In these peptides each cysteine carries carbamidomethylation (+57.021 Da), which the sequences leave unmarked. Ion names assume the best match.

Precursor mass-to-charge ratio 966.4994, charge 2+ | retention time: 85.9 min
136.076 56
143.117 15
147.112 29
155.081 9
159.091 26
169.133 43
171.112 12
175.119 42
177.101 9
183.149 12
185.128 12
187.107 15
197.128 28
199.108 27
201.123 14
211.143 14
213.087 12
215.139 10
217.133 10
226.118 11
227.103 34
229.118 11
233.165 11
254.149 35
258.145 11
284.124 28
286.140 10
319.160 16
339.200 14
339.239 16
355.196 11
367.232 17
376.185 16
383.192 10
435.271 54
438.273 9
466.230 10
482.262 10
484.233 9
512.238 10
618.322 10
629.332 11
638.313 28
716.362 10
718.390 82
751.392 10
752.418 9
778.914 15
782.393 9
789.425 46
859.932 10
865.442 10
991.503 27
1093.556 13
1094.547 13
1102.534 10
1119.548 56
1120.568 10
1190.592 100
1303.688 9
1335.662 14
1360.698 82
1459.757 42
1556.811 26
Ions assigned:
| m/z | ion |
|---|---|
| 143.117 | int(GL-CO) |
| 159.091 | immonium W |
| 169.133 | int(PV-CO) |
| 171.112 | int(GL) |
| 175.119 | y1 |
| 185.128 | int(LA) |
| 197.128 | int(PV) |
| 213.087 | int(DP) |
| 233.165 | a2 |
| 254.149 | int(PVG) |
| 284.124 | int(PAD) |
| 367.232 | int(PVGL) |
| 376.185 | b3 |
| 435.271 | y3 |
| 438.273 | int(PVGLA) |
| 629.332 | b6 |
| 718.390 | y6 |
| 778.914 | y14^2 |
| 789.425 | y7 |
| 991.503 | y8 |
| 1102.534 | y9-NH3 |
| 1119.548 | y9 |
| 1190.592 | y10 |
| 1303.688 | y11 |
| 1360.698 | y12 |
| 1459.757 | y13 |
| 1556.811 | y14 |
First choice: IFDPVGLAQW(ox)APADFLR, 90%
PTMs: oxidation on W10
Calculated monoisotopic mass: 1930.9941 Da
Mass error: -5.1 ppm
Matched intensity: 62%
Bond coverage: 11 of 16
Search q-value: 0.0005
Source protein: Fucoxanthin chlorophyll a/c protein, deviant (PHATRDRAFT_48798, B7G8E5)
Taxon: Phaeodactylum tricornutum
Order not fixed by the main ion series: I1-D3, P12-D14, F15-L16

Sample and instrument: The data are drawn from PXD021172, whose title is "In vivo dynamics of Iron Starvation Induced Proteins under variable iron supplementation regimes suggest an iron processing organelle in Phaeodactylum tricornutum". Organism: Phaeodactylum tricornutum. Sample details: material: cells. The proteins underwent trypsin digestion. Acquisition was done on Q Exactive Plus.